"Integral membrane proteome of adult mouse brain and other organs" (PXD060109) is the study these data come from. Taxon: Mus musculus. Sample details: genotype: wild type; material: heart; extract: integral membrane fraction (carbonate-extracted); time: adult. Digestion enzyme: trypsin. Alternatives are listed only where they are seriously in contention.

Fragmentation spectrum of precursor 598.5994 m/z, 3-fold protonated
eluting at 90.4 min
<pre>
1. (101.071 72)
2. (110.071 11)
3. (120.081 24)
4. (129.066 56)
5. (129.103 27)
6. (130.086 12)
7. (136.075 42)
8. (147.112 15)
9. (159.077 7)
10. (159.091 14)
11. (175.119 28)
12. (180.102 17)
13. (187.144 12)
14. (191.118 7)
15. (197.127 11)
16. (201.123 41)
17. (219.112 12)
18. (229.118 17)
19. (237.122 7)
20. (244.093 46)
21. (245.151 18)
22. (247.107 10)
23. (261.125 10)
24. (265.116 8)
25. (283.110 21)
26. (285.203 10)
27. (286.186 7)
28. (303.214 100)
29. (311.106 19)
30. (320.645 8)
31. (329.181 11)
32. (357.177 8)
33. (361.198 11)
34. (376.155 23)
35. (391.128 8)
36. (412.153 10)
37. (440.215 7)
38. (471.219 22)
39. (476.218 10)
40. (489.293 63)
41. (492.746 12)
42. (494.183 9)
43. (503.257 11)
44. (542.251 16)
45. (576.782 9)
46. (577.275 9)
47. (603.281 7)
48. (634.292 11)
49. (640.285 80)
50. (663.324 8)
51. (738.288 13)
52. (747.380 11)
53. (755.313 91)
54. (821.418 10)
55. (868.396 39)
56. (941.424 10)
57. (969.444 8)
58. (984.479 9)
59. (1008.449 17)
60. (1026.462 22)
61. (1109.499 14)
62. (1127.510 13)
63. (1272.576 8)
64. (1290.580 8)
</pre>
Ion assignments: {"147.112": "y1", "303.214": "y2", "489.293": "y3", "245.151": "y3++", "640.285": "y4", "320.645": "y4++", "755.313": "y5", "868.396": "y6", "969.444": "y7", "1026.462": "y8", "1127.510": "y9", "1290.580": "y10", "129.066": "b2", "244.093": "b3", "357.177": "b4", "129.103": "y1-H2O", "130.086": "y1-NH3", "285.203": "y2-H2O", "286.186": "y2-NH3", "738.288": "y5-NH3", "476.218": "y7-H2O++", "1008.449": "y8-H2O", "1109.499": "y9-H2O", "1272.576": "y10-H2O", "440.215": "b5-CH4SO", "603.281": "b6-CH4SO", "101.071": "a2", "329.181": "a4", "159.077": "internal TG", "201.123": "internal DI-CO", "229.118": "internal DI", "237.122": "internal YT-CO", "247.107": "internal YT-H2O", "261.125": "internal IM(ox)", "265.116": "internal YT", "283.110": "internal M(ox)Y-CO", "311.106": "internal M(ox)Y", "376.155": "internal DIM(ox)", "412.153": "internal M(ox)YT", "494.183": "internal C(triox)WR", "136.075": "immonium Y", "159.091": "immonium W"}
Possible identities:
1) GADIM(ox)YTGTLDC(triox)WRK | highly likely
Mass error: +0.2 ppm | Explained intensity: 79% | Bonds covered: 13 of 14 | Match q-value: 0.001 | Protein: ADP/ATP translocase 1 (Slc25a4, P48962) | Protein positions: 246-260 | Taxon: Mus musculus | Order not shown by the fragments: G1-A2